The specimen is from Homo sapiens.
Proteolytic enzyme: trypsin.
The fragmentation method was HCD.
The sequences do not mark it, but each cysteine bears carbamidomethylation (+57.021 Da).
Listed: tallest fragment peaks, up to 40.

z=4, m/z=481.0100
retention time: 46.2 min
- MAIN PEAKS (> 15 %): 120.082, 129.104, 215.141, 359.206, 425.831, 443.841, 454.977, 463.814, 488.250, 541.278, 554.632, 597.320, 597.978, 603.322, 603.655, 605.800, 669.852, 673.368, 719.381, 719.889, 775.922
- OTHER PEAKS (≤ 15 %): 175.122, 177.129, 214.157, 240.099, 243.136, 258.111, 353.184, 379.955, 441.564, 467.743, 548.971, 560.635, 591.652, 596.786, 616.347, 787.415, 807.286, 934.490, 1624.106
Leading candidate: IQ(deam)QLVKEFFNGKEPSR
Estimated probability: 95%
Molecular formula: C87H137N23O26
Precursor error: +0.2 ppm
Source protein: Endoplasmic reticulum chaperone BiP (HSPA5, P11021)
Precursor neutral mass: 1920.011 Da
Order taken from the database: P14-S15
Peak identities: 359.206 [y3] | 120.082 [imm(F)] | 488.250 [y4] | 669.852 [y11++] | 603.655 [y15+++ isotope] | 215.141 [a2] | 541.278 [y9++] | 603.322 [y15+++] | 775.922 [y13++] | 673.368 [y6] | 605.800 [y10++] | 719.889 [y12++ isotope] | 719.381 [y12++] | 787.415 [y7] | 467.743 [y8++] | 258.111 [internal Q(deam)Q] | 243.136 [b2] | 175.122 [y1] | 616.347 [y5] | 934.490 [y8] | 353.184 [b3-H2O] | 596.786 [y10-H2O++]